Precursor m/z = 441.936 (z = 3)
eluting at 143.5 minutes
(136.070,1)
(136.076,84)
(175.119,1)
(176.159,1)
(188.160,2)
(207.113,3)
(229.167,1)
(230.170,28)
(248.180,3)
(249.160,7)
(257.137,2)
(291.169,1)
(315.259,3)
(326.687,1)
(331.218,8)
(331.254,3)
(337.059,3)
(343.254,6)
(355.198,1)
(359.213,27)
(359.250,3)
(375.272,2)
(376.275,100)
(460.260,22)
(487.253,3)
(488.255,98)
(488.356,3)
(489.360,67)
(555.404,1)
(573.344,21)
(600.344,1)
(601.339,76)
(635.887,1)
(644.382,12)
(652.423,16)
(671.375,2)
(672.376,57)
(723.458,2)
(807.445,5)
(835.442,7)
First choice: [TMT6plex]-EELAYLK[TMT6plex], high, 99%
Monoisotopic mass: 1322.7851 Da | Matched intensity: 92% | Backbone bonds with an ion: 6 of 6 | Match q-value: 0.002 | Measured neutral mass: 1322.786 Da
Peaks accounted for: 376.275 y1, 488.255 b2, 136.076 immonium Y, 601.339 b3, 489.360 y2, 672.376 b4, 230.170 cleaved tag, 359.213 b1, 460.260 a2, 573.344 a3, 652.423 y3, 644.382 a4, 331.218 a1, 835.442 b5, 807.445 a5, 359.250 y1-NH3, 723.458 y4

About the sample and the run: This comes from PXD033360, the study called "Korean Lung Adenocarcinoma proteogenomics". The sample originates from Homo sapiens. Sample conditions: material: lung tissue; clinical group: never-smoker lung adenocarcinoma without EGFR or ALK alteration; extract: tryptic peptides, high-pH reversed-phase fraction, global proteome; fraction: 14. Protease used: trypsin. The mass spectrometer used was Q Exactive, with HCD as the fragmentation method.